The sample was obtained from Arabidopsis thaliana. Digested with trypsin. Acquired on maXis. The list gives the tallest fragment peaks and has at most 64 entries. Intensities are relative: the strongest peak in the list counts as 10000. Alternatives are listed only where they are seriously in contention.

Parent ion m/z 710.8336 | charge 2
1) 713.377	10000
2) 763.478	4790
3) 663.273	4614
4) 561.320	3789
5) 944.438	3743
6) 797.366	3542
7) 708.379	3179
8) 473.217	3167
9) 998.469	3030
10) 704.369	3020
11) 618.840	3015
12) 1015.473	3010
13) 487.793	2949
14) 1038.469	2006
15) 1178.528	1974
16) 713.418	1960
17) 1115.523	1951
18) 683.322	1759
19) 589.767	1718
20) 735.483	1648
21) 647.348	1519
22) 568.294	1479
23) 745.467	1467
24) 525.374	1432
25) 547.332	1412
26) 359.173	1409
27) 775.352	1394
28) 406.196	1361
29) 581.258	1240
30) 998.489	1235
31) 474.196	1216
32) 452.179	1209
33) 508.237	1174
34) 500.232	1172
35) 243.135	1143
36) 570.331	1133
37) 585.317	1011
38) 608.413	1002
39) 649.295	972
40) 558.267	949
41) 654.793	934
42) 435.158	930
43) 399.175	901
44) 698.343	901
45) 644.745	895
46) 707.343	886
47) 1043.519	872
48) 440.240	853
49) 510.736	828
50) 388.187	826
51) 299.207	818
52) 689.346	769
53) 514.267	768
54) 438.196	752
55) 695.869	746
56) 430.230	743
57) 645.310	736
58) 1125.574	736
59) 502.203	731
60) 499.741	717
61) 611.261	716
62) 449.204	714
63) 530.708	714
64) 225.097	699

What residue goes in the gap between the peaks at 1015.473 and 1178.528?
The two peaks differ by 163.055; this matches tyrosine (Y), residue mass 163.063.

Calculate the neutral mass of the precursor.
Mass (neutral) 1419.653 Da, computed as (m/z − 1.00728) × 2.

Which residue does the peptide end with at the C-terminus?
Arginine, i.e. R.

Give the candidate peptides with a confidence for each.
LEYAFNDQHAGR
Reliability: 99%

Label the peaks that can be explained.
b2	243.14
b3-H2O	388.19
b3	406.20
y4	440.24
y9^2	508.24
y5	568.29
y10-NH3^2	581.26
y10^2	589.77
y6	683.32
y7	797.37
y8	944.44
y9	1015.47
y10	1178.53

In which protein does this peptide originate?
Outer envelope protein 80, chloroplastic (OEP80, Q9C5J8), residues 712 to 723; the same sequence is also encoded elsewhere (other genes: 2).

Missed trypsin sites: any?
No, none.

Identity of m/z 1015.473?
The annotation at m/z 1015.473 is y9, which stands for the last 9 residues (AFNDQHAGR), charge 1+.